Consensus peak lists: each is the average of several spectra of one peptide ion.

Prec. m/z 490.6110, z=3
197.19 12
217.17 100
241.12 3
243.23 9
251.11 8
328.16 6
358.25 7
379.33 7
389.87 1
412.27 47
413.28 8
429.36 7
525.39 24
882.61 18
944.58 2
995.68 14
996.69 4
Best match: MLTELLPFIHQK
Confidence in the match: 90%
Alternative assignments: none found
Modified residues: none | Formula: C69H112N16O17S | Monoisotopic mass: 1468.8112 Da | Intensity explained: 80% | Cleavages seen: 4 of 11 | Order taken from the database: M1-E4, L6-F8, H10-K12
Ions assigned: y3 at 412.27, y4 at 525.39, y7 at 882.61, y8 at 995.68, b3-H2O at 328.16, a2 at 217.17, y3 iso1 at 413.28, y8 iso1 at 996.69

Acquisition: organism=Zea mays. MS2 fragmentation method: HCD. Fragment m/z values are accurate only to about 0.5.